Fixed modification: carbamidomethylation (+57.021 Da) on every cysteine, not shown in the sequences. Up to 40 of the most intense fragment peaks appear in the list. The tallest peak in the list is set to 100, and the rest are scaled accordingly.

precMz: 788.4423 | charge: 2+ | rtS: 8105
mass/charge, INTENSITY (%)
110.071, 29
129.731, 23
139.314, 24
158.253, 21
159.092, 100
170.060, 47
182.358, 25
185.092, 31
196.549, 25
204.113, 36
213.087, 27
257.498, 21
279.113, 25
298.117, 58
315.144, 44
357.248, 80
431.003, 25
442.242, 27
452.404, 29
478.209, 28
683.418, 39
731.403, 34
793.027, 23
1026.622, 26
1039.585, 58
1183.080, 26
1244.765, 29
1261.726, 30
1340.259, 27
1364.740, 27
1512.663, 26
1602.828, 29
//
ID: WQYITLVESVPLK
Confidence: highly likely, 90%
Modifications: none | Calculated mass: 1574.8708 Da | Protein: CXXC motif containing zinc binding protein (CZIB, A0A671UP49) | Position in protein: 43-55 | Measured neutral mass: 1574.870 Da | Residues whose order the peaks leave open: W1-Q2, I4-V10, P11-K13
Assignments: immonium W (159.092), y3 (357.248), b2-NH3 (298.117), b2 (315.144), y11 (1261.726), b3 (478.209)

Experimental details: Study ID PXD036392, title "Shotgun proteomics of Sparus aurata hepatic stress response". The material is from Sparus aurata. Enzymatic digestion was performed using trypsin. The mass spectrometer was Q Exactive.